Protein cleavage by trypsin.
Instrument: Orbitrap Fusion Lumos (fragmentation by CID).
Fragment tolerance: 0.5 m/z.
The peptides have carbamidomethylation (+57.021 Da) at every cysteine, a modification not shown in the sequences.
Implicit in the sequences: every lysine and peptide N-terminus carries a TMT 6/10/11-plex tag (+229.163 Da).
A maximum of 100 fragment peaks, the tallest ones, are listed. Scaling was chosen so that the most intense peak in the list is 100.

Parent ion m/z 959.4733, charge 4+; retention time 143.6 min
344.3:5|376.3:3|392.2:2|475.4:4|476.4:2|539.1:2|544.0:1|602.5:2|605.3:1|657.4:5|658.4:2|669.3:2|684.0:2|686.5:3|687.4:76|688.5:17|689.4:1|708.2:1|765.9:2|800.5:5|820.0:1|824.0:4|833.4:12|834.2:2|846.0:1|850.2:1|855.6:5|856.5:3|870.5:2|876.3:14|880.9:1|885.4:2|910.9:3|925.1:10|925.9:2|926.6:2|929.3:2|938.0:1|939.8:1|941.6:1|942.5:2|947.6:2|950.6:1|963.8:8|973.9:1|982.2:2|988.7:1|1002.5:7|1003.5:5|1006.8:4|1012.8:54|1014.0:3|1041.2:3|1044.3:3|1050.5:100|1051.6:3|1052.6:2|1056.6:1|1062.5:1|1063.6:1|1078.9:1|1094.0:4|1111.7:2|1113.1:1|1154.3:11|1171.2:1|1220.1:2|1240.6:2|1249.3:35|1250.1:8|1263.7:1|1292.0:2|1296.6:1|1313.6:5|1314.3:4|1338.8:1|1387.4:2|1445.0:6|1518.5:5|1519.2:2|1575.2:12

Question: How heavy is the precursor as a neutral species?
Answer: 3833.864 Da, which is the difference m/z − 1.00728 multiplied by 4.

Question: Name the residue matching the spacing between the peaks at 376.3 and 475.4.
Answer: Observed difference: 99.1. Matching residue: valine (V). Residue mass: 99.1.

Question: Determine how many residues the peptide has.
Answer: Residues: 29.

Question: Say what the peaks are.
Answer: 687.4 (y4), 1249.3 (b20++), 688.5 (y4 isotope), 1575.2 (b25++ or y25-H2O++), 1002.5 (b15++), 1445.0 (b23++), 800.5 (y5), 1313.6 (b21++), 475.4 (y2), 824.0 (y19+++), 376.3 (y1), 1387.4 (b22++), 947.6 (y6)

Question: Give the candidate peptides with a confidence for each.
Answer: NLNPDASYVYYCANETVHGVEFDFIPDVK
P(correct): 0.99

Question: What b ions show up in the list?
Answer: b15, b20, b21, b22 and b23.

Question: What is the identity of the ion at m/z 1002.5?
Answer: m/z 1002.5 corresponds to b15++, i.e. the first 15 residues (NLNPDASYVYYCANE), charge 2+.

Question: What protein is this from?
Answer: Phosphoserine aminotransferase (PSAT1, Q9Y617), residues 141 to 169.

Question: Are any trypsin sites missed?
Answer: The peptide contains none.